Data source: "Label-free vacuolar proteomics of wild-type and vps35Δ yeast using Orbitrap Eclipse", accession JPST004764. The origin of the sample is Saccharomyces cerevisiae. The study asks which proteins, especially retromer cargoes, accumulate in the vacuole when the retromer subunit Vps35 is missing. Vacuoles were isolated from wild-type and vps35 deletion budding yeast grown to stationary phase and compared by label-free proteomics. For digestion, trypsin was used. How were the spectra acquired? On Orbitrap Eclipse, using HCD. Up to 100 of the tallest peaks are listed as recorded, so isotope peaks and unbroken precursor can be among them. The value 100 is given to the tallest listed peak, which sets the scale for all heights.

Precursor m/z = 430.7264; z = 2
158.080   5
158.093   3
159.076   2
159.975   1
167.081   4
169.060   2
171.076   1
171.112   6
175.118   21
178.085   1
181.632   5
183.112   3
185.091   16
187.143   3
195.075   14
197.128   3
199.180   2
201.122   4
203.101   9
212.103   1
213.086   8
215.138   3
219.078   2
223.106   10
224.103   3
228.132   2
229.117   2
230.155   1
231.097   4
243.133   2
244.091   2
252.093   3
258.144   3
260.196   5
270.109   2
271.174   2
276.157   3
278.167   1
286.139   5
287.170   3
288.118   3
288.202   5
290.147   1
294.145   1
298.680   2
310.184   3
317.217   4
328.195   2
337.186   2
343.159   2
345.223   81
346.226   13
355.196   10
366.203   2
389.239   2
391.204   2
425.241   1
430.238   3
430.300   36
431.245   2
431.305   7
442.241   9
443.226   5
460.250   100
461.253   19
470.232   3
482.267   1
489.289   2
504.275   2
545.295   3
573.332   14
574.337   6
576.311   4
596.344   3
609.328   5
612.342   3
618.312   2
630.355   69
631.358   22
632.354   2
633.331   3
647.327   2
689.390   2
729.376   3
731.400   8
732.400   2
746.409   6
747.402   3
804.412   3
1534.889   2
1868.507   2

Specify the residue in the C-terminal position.
Arginine, symbol R.

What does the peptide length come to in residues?
Peptide length = 8 residues.

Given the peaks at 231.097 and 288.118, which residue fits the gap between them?
The gap amounts to 57.021; the matching residue is glycine (G) at residue mass 57.021.

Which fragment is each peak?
{"175.118": "y1", "288.202": "y2", "345.223": "y3", "460.250": "y4", "573.332": "y5", "287.170": "y5++", "630.355": "y6", "731.400": "y7", "366.203": "y7++", "231.097": "b2", "288.118": "b3", "158.093": "y1-NH3", "271.174": "y2-NH3", "328.195": "y3-NH3", "442.241": "y4-H2O", "443.226": "y4-NH3", "278.167": "y5-H2O++", "612.342": "y6-H2O", "213.086": "b2-H2O", "270.109": "b3-H2O", "203.101": "a2", "159.076": "internal-TG", "171.112": "internal-GL", "201.122": "internal-LD-CO", "229.117": "internal-LD", "286.139": "internal-GLD", "343.159": "internal-GLDG", "346.226": "y3 M+1", "461.253": "y4 M+1", "574.337": "y5 M+1", "631.358": "y6 M+1", "732.400": "y7 M+1"}

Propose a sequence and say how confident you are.
ETGLDGIR, probability 99%

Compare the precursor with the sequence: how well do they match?
Calculated m/z: 430.7272; error: -2.0 ppm.

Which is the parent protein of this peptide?
Cell morphogenesis protein PAG1 (TAO3, P40468), residues 901 to 908.

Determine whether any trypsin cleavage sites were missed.
None were missed.

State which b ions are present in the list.
b2 and b3.